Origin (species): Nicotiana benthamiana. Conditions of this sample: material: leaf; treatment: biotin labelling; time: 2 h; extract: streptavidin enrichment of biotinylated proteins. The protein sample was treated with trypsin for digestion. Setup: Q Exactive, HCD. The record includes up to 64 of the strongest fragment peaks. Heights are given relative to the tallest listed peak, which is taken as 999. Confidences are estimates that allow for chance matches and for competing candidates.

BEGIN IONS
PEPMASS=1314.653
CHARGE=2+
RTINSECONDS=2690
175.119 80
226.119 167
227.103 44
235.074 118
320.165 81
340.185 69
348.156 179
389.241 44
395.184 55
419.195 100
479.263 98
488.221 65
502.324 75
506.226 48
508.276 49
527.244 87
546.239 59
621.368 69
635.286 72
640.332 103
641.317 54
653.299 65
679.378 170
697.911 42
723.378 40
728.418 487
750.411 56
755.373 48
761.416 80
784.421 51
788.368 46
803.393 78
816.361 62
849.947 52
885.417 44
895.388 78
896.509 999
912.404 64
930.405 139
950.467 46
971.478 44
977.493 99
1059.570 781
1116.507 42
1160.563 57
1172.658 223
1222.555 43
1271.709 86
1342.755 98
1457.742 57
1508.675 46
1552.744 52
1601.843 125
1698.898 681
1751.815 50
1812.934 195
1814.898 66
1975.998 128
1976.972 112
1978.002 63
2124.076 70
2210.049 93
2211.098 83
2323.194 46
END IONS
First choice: M[Oxidation]SIASFYNPGSDAVIYPAPELLEK (toss-up, 50%); or M[Oxidation]SLASFYNPGSDAVIYPAPELLEK (toss-up, 50%)
The sequence fits with Ile and with Leu.
Precursor neutral mass: 2627.291 Da
Ions assigned, assuming the first:
internal PE 227.103
b2 235.074
a3 320.165
internal PEL 340.185
b3 348.156
y3 389.241
b4 419.195
b5-H2O 488.221
y4 502.324
b5 506.226
internal PAPEL 508.276
internal PGSDAV 527.244
b6-H2O 635.286
b6 653.299
y6 728.418
a7 788.368
b7 816.361
y16++ 849.947
y8 896.509
b8-H2O 912.404
b8 930.405
y9 1059.570
y10 1172.658
y11 1271.709
y12 1342.755
y15 1601.843
y16 1698.898
y17 1812.934
y18 1975.998